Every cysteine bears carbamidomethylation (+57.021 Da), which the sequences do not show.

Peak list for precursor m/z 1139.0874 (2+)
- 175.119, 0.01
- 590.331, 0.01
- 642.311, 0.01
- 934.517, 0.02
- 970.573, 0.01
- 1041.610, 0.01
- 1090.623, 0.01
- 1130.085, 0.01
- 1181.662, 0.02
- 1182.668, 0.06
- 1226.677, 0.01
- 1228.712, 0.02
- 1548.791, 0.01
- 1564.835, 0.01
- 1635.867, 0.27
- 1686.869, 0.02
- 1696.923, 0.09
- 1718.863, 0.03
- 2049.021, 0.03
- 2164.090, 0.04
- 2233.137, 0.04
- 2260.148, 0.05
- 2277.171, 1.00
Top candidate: PLSTGADAPTFERPGFTFRPL (probable)
Formula: C105H157N27O30
Theoretical neutral mass: 2276.1590 Da
Taxon: Streptomyces rimosus
Order not fixed by the main ion series: P1-D7, P9-E12, P14-R19, P20-L21
Peak labels:
m/z 934.52: y(8)
m/z 1090.62: y(9) +R
m/z 1564.84: y(13)
m/z 1635.87: y(14) +A
m/z 642.31: b(7)
m/z 2049.02: b(19)
m/z 1130.09: precursor-18^2
m/z 2277.17: precursor

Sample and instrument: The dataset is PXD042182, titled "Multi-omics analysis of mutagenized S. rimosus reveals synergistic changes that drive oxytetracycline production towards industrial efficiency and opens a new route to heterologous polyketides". The origin of the sample is Streptomyces rimosus subsp. rimosus. Experimental condition: material: cells. Cleavage enzyme: trypsin. The spectra were recorded on Q Exactive HF. Where isotope peaks gave a fragment's charge, it was converted to its singly charged m/z.